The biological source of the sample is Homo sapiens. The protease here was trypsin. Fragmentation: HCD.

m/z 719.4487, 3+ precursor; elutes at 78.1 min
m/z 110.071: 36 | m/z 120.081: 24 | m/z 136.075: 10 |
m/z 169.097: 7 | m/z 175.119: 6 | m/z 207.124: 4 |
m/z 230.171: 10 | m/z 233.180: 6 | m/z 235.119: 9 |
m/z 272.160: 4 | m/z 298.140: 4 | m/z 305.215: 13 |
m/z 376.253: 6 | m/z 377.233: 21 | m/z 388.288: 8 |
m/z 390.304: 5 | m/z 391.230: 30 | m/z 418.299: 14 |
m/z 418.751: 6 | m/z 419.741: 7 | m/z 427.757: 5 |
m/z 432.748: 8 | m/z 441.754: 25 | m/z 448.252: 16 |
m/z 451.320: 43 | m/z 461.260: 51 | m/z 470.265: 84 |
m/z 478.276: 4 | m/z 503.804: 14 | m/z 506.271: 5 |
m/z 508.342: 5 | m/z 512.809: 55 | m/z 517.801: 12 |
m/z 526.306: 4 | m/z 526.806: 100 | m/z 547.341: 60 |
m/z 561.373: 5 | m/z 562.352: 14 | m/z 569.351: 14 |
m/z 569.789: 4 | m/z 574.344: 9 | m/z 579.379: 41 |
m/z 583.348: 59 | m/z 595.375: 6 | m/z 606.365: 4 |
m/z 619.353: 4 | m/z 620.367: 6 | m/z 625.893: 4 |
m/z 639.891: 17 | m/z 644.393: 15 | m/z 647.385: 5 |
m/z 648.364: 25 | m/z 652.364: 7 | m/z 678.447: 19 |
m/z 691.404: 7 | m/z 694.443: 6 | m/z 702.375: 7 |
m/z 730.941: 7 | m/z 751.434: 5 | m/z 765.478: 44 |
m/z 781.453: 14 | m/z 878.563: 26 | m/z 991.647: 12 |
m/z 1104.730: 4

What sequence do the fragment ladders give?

From precursor m/z 719.4487 and charge 3+, the neutral mass comes to 2155.324 Da.

The y series goes from the C-terminus, and its starting value is water plus a proton (19.018):
y1 451.320: +432.302 = K(+304.21)
y2 579.379: +128.059 = Q
y3 678.447: +99.068 = V
y4 765.478: +87.031 = S
y5 878.563: +113.085 = L/I
y6 991.647: +113.084 = L/I
y7 1104.730: +113.083 = L/I
MH+ exceeds the last y ion by 1051.60, corresponding to a gap (residues unknown)

b ions in order from the N-terminus, measured from a proton (1.007):
b1 418.299: +417.292 = L/I with the terminal +304.21
b2 547.341: +129.042 = E
b3 644.393: +97.052 = P
b4 781.453: +137.060 = H

b 781.453 plus y 1104.730 differs from the neutral mass plus two protons by 271.16 = a gap (residues unknown)

Sequence with mass gaps: [TMTpro]-LEPH[271.16 Da]LLLSVQK[TMTpro]. L = Leu or Ile.

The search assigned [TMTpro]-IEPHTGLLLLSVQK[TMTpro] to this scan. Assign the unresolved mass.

271.16 Da is TGL, whose residues add up to 271.153.
Peptide mass: 2155.323 Da (calculated).

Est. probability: 99%
Annotated peaks:
- 110.07: immonium H
- 207.12: int PH-28
- 235.12: int PH
- 272.16: int TGL
- 305.22: whole tag
- 390.30: a1
- 391.23: b4^2
- 418.30: b1
- 432.75: b5-18^2
- 441.75: b5^2
- 451.32: y1
- 461.26: b6-18^2
- 470.27: b6^2
- 506.27: int PHTGL
- 517.80: b7-18^2
- 526.81: b7^2
- 547.34: b2
- 562.35: y2-17
- 574.34: b8-18^2
- 579.38: y2
- 583.35: b8^2
- 619.35: int PHTGLL
- 639.89: b9^2
- 644.39: b3
- 678.45: y3
- 730.94: b11-18^2
- 765.48: y4
- 781.45: b4
- 878.56: y5
- 991.65: y6
- 1104.73: y7